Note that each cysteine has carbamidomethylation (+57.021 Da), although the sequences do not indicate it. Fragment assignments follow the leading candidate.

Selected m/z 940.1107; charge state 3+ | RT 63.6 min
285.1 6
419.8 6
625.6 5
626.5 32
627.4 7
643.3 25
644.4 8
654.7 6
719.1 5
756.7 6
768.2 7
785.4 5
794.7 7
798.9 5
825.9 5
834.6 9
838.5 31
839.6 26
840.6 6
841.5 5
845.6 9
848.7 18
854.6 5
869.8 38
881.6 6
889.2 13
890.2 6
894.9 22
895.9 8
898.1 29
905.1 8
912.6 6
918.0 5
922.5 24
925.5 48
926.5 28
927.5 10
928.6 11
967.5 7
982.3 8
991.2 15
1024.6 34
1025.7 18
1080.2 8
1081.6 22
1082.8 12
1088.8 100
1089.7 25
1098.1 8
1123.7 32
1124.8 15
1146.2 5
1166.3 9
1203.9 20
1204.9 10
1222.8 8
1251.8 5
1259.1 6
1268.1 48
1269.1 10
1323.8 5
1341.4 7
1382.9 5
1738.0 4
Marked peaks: 626.5 y6 | 838.5 y8 | 419.8 y8++ | 925.5 y9 | 1024.6 y10 | 1123.7 y11 | 1382.9 y13 | 756.7 y14++ | 1738.0 y16 | 869.8 y16++ | 1088.8 y20++ | 1146.2 y21++ | 1203.9 y22++ | 845.6 y23+++ | 1341.4 y24++ | 894.9 y24+++ | 285.1 b2 | 643.3 b5 | 854.6 b7 | 967.5 b8 | 1081.6 b9 | 719.1 b12++ | 798.9 b13++ | 898.1 b15++ | 991.2 b17++ | 848.7 b14++ or b23+++ | 1222.8 b22++ or y12 | 627.4 y6 isotope | 644.4 b5 isotope | 1025.7 y10 isotope | 1124.8 y11 isotope
Leading candidate: HFKDDPNINPEECVVVSPDHGGVTR, confident, 99%
Modified residues: only the fixed ones; Calculated mass: 2817.3140 Da; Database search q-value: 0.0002; Protein: Ribose-phosphate pyrophosphokinase (prs, P65236); Species: Staphylococcus aureus; Residues the ladder does not order: P6-N7, P10-E11, P18-D19, H20-R25

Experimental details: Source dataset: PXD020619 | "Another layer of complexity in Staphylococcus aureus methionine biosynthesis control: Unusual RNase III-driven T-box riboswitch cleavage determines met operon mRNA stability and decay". The specimen is from Staphylococcus aureus subsp. aureus str. Newman. Protease used: trypsin. Fragmentation method: CID. Fragments were measured at unit resolution, so match them within 0.5 m/z.